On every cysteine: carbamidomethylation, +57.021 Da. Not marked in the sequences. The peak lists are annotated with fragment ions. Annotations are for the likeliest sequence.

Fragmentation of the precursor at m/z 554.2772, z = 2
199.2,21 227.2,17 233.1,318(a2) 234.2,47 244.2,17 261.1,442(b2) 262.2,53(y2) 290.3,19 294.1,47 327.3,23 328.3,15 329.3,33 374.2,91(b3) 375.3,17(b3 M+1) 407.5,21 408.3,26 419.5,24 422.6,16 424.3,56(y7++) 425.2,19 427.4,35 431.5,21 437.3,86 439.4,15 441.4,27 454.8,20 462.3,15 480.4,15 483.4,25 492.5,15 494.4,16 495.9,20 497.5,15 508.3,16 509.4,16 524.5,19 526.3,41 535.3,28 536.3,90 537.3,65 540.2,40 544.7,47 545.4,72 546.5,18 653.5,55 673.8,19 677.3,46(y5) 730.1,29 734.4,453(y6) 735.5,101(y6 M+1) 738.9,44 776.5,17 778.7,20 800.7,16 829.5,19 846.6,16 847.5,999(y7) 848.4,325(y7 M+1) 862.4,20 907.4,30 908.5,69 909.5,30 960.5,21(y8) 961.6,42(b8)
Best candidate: FLLGDNWDK
Probability: 99%
Modified residues: none
Elemental formula: C52H74N12O15
Calculated mass: 1106.5397 Da
Mass error: +0.2 ppm
Source protein: Toluene tolerance protein (MXAN_6518, Q1CY82)
Species: Myxococcus xanthus
Measured neutral mass: 1106.540 Da
Stretches of unproven order: D5-W7

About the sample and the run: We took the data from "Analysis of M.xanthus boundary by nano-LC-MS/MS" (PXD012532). Organism(s): Myxococcus xanthus DK 1622. Sample conditions: strain: DK1622; material: colony cells from interaction zone; medium: CTT agar (1.5%); pairing: wild type with wild type (non-boundary); genotype: wild type. Proteins were cut into peptides with trypsin. Fragment spectra were generated by CID and measured on LTQ Orbitrap Velos. The fragment scans are low resolution (about ±0.5 m/z).